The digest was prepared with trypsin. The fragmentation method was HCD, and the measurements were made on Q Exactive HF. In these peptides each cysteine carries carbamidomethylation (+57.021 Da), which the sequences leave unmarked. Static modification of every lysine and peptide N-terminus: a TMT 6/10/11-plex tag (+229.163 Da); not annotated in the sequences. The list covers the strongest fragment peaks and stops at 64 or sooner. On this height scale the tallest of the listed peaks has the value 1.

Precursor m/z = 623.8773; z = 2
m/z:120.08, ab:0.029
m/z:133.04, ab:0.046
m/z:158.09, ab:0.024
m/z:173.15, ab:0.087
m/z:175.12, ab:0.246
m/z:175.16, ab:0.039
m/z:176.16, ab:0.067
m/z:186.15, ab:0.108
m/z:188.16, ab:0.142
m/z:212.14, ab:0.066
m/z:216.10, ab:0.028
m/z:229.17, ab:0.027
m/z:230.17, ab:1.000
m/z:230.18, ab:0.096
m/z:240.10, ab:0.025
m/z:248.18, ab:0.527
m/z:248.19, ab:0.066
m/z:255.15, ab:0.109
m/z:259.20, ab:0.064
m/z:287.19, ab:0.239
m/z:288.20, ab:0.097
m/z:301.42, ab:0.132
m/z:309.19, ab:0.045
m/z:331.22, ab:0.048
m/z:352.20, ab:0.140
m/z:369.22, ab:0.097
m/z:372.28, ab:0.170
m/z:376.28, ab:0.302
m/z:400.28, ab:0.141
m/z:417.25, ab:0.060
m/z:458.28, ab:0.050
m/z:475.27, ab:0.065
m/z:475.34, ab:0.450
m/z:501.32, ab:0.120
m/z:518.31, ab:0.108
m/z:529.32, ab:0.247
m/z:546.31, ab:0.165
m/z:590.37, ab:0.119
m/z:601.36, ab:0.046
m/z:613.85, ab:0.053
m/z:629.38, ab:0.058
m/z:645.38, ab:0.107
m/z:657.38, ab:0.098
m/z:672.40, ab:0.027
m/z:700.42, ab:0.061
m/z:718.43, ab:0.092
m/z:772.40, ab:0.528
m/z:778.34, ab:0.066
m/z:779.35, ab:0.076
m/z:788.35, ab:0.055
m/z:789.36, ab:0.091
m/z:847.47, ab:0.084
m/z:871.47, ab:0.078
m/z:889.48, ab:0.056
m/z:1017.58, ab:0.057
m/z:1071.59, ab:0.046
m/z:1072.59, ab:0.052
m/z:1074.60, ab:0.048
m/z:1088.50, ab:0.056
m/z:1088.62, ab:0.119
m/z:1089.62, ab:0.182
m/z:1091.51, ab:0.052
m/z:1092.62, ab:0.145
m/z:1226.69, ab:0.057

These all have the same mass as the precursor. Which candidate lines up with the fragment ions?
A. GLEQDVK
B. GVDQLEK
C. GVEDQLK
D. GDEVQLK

A, sequence GLEQDVK.

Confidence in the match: very strong
Marked peaks:
y1: 376.28
y2: 475.34
y3: 590.37
y4: 718.43
y5: 847.47
b1: 287.19
b2: 400.28
b3: 529.32
b4: 657.38
b5: 772.40
b6: 871.47
y4-H2O: 700.42
a1: 259.20
a2: 372.28
a3: 501.32
a4: 629.38
tag ion: 230.17
Probable co-eluting peptide: TSGAVPPKEEELR (3+), giving y1 175.12, y2 288.20, y3 417.25, b3 475.27, b4 546.31, b5 645.38, y8 1226.69